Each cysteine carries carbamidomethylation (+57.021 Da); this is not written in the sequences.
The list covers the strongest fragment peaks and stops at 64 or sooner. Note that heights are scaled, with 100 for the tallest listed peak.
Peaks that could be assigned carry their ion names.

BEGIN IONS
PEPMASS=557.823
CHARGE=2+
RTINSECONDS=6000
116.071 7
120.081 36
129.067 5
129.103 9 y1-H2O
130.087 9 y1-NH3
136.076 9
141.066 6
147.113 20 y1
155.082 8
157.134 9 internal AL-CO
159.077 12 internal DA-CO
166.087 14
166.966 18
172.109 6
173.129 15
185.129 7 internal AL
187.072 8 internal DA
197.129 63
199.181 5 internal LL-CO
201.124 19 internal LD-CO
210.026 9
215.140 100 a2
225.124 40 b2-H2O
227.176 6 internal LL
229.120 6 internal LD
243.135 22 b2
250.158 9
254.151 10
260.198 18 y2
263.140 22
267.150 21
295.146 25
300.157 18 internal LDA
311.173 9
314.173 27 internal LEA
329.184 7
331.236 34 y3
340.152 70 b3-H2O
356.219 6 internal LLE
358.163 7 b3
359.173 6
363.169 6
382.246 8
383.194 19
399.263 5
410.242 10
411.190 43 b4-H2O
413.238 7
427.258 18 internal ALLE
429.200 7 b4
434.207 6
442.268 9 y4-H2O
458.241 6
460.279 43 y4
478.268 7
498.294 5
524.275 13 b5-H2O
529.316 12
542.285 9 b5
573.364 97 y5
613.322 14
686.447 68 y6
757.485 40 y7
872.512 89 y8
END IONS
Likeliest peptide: Q[Deamidated]LDALLEALK, secure
Calculated monoisotopic mass: 1113.6281 Da
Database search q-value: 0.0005
Source protein: Laminin subunit beta-2 (LAMB2, P55268)
Protein positions: 1662-1671
Observed mass: 1113.631 Da
Residues the ladder does not order: Q1-L2

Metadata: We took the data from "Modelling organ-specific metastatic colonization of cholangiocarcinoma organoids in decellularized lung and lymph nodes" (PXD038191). The sample derives from Homo sapiens. Conditions of this sample: material: decellularized lung tissue. Digestion was done with trypsin. Precursors were fragmented using HCD; instrument: Orbitrap Fusion Lumos.